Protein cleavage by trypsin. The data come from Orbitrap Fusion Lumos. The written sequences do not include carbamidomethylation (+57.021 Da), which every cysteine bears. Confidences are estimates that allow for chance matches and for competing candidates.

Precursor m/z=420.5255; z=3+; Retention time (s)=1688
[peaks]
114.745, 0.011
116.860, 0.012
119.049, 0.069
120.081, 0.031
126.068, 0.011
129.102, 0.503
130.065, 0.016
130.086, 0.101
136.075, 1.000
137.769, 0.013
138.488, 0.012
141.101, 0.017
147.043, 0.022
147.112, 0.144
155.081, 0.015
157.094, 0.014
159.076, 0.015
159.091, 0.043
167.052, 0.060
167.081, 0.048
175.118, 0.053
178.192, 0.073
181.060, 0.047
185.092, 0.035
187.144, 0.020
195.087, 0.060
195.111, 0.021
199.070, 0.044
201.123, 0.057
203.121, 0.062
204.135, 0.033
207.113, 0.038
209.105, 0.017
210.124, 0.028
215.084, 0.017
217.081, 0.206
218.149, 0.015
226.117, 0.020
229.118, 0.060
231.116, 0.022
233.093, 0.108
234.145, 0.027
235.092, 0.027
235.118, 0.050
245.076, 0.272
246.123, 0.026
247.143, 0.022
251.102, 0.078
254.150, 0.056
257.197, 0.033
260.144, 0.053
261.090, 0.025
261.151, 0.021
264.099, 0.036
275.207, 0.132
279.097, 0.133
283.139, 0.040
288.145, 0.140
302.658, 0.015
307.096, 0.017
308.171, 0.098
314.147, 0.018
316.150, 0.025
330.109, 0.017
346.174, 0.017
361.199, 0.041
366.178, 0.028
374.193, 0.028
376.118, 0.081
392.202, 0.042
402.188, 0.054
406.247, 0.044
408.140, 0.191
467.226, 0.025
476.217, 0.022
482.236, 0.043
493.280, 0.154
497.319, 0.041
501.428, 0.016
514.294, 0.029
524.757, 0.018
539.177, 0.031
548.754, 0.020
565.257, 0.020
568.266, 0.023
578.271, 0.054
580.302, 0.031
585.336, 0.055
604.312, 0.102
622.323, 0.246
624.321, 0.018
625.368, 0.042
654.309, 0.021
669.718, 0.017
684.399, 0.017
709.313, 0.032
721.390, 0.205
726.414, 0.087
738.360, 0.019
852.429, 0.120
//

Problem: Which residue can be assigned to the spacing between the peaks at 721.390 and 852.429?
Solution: A difference of 131.039 is observed; it matches methionine (M), residue mass 131.040.

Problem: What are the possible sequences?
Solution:
1. YDEMVESMKK (0.99)

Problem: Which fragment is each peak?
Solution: 129.102 -> y1-18; 130.086 -> y1-17; 136.075 -> Imm-Y; 147.112 -> y1; 199.070 -> int(ES-18); 201.123 -> int(VE-28); 203.121 -> int(MV-28); 217.081 -> int(ES); 229.118 -> int(VE); 231.116 -> int(MV); 245.076 -> int(DE); 247.143 -> y4^2+; 251.102 -> a2; 257.197 -> y2-18; 260.144 -> int(MK); 261.090 -> b2-18; 275.207 -> y2; 279.097 -> b2; 302.658 -> y5-18^2+; 316.150 -> int(VES); 361.199 -> y6^2+; 376.118 -> int(DEM); 406.247 -> y3; 408.140 -> b3; 476.217 -> int(ESMK); 482.236 -> y8-18^2+; 493.280 -> y4; 539.177 -> b4; 548.754 -> y9^2+; 604.312 -> y5-18; 622.323 -> y5; 721.390 -> y6; 852.429 -> y7

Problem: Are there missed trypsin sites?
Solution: Cleavage was missed after K9, for a total of 1.

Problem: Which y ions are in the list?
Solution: y1, y2, y3, y4, y5, y6, y7 and y9.

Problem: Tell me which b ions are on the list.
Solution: b2, b3 and b4.

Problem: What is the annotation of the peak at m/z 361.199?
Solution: m/z 361.199 corresponds to y6^2+, i.e. the last 6 residues (VESMKK), charge 2+.